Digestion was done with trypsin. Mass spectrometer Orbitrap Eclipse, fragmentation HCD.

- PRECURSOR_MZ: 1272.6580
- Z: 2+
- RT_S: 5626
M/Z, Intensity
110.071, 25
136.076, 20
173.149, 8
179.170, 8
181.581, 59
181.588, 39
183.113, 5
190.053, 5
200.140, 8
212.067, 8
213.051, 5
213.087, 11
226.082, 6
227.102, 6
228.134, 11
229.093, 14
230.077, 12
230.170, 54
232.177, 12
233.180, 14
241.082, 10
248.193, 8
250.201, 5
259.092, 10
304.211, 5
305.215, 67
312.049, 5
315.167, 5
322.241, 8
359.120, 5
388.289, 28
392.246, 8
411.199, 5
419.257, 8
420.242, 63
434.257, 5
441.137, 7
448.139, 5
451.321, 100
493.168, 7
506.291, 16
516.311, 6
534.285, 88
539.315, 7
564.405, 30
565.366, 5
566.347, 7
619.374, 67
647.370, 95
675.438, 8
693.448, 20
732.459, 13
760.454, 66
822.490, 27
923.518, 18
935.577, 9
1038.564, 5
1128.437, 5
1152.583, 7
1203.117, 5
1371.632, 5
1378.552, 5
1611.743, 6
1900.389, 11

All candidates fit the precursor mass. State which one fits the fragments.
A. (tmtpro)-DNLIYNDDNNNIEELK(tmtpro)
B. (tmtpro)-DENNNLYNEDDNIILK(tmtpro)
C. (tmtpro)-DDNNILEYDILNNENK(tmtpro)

The answer is A. Ion matches (b and y): 11 for A, 3 for B and 3 for C.

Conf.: 0.99
Peak annotations: y1 (451.32), y2 (564.41), y3 (693.45), y4 (822.49), y5 (935.58), b1 (420.24), b2 (534.29), b3 (647.37), b4 (760.45), b5 (923.52), b7 (1152.58), y3-H2O (675.44), a1 (392.25), a2 (506.29), a3 (619.37), a4 (732.46), int(NL-CO) (200.14), int(NL) (228.13), int(NN) (229.09), int(ND) (230.08), int(EE-H2O) (241.08), int(EE) (259.09), Y immonium (136.08), cleaved tag (305.22)